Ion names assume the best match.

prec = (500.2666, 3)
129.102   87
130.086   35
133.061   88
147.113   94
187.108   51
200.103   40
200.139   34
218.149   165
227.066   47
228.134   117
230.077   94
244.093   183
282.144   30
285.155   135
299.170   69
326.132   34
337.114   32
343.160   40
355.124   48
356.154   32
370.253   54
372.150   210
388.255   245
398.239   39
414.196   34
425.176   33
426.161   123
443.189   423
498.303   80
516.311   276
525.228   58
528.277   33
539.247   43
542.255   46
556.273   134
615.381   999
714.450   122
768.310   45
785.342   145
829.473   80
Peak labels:
| m/z | ion |
|---|---|
| 147.113 | y1 |
| 218.149 | y2 |
| 388.255 | y4 |
| 516.311 | y5 |
| 615.381 | y6 |
| 714.450 | y7 |
| 829.473 | y8 |
| 244.093 | b2 |
| 372.150 | b3 |
| 443.189 | b4 |
| 556.273 | b5 |
| 785.342 | b7 |
| 129.102 | y1-H2O |
| 130.086 | y1-NH3 |
| 200.139 | y2-H2O |
| 227.066 | b2-NH3 |
| 355.124 | b3-NH3 |
| 425.176 | b4-H2O |
| 426.161 | b4-NH3 |
| 539.247 | b5-NH3 |
| 768.310 | b7-NH3 |
| 528.277 | a5 |
| 200.103 | internal QA |
| 228.134 | internal LN |
| 230.077 | internal ND |
| 285.155 | internal VQG |
| 299.170 | internal ALN |
| 343.160 | internal LND |
| 398.239 | internal VQGI |
| 414.196 | internal ALND |
Top candidate: DQQALNDVVQGIAK - 99%
Modified residues: none
Formula: C63H107N19O23
Theoretical neutral mass: 1497.7787 Da
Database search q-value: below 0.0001
Source protein: Uncharacterized protein (SMACR_04992, A0A8S8ZZE8)
Location: 153-166
Taxon: Sordaria macrospora
Observed mass: 1497.778 Da

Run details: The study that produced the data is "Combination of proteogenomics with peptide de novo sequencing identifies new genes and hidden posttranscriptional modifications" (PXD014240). organism=Sordaria macrospora. Experimental condition: strain: R19027 (wild type); genotype: wild type; genome: PRJNA391581; material: mycelium; time: 7 days; medium: BMM liquid medium; method: trypsin digestion, pH 8. Digestion protease: trypsin.